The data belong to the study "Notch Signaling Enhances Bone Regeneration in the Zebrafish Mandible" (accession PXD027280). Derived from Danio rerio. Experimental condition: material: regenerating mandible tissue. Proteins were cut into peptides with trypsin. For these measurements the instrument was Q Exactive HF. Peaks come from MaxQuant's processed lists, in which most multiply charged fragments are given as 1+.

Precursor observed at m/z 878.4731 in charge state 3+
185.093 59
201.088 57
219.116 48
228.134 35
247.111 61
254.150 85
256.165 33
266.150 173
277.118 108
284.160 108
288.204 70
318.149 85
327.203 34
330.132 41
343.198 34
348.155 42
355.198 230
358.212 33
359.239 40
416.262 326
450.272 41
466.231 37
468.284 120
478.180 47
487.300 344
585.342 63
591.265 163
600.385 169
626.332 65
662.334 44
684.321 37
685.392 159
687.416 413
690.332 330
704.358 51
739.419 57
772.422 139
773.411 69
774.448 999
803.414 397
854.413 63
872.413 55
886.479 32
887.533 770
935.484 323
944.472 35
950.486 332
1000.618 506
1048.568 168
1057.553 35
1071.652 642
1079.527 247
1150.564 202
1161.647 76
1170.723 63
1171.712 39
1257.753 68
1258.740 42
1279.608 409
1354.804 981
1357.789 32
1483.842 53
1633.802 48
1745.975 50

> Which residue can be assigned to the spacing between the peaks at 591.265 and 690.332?
Measured gap 99.067 versus residue mass 99.068: a match to valine (V).

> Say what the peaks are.
y2	288.204
y3	359.239
y4	416.262
y5	487.300
y6	600.385
y7	687.416
y8	774.448
y9	887.533
y10	1000.618
y11	1071.652
y12	1170.723
y13	1257.753
y14	1354.804
y15	1483.842
b2	247.111
b3	318.149
b4	478.180
b5	591.265
b6	690.332
b7	803.414
b8	950.486
b9	1079.527
b10	1150.564
b11	1279.608
b15	1633.802
b3-CH4SO	254.150
b6-CH4SO	626.332
b7-CH4SO	739.419
a2	219.116
a6	662.334
int(PS)	185.093
int(EA)	201.088
int(PSV-H2O)	266.150
int(FE)	277.118
int(PSV)	284.160
int(EAE)	330.132
int(FEA)	348.155
int(PSVA)	355.198
int(PSVAL)	468.284

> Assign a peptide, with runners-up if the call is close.
M(ox)VAC(cam)IVLFEAEPSVALISSLAGALR
Certainty: confident, 99%

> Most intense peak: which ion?
At m/z 774.448: y8, corresponding to the last 8 residues (SSLAGALR), charge 1+.

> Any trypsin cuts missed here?
Missed sites: 0.